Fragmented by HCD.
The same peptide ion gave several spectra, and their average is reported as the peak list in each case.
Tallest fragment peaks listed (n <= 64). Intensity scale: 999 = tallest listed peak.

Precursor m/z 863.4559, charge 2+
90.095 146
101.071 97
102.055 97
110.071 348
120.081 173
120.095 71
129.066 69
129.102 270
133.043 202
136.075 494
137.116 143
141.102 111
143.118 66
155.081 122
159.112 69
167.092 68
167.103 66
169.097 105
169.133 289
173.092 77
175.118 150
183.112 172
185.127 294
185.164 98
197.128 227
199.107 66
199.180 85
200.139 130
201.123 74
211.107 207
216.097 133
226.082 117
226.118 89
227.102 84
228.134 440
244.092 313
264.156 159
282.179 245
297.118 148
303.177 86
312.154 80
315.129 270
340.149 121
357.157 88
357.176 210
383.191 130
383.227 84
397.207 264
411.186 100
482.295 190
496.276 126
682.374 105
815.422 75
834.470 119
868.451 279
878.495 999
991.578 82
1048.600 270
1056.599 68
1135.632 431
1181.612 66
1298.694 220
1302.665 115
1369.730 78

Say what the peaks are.
102.055 [imm(E)]; 136.075 [imm(Y)]; 169.133 [int(PV-CO)]; 183.112 [int(VT-H2O)]; 185.127 [y1]; 197.128 [int(PV)]; 199.107 [int(TP)]; 200.139 [a2]; 201.123 [int(VT)]; 211.107 [b2-NH3]; 216.097 [int(NE-CO)]; 226.082 [int(NE-H2O)]; 228.134 [b2]; 244.092 [int(NE)]; 282.179 [y2]; 297.118 [int(NEA-H2O)]; 315.129 [int(NEA)]; 340.149 [b3-NH3]; 357.176 [b3]; 383.227 [y3]; 397.207 [int(PVAE)]; 411.186 [b4-NH3]; 482.295 [y4]; 496.276 [int(PVAEV)]; 682.374 [y6]; 878.495 [y8]; 991.578 [y9]; 1048.600 [y10]; 1135.632 [y11]; 1298.694 [y12]; 1369.730 [y13]

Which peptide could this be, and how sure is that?
LNEAYSGLPVAEVTPR[Label:13C(6)15N(4)] - very high, 99%

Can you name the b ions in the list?
b2 and b3.

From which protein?
Biodegradative arginine decarboxylase (adiA, P28629), residues 651 to 666.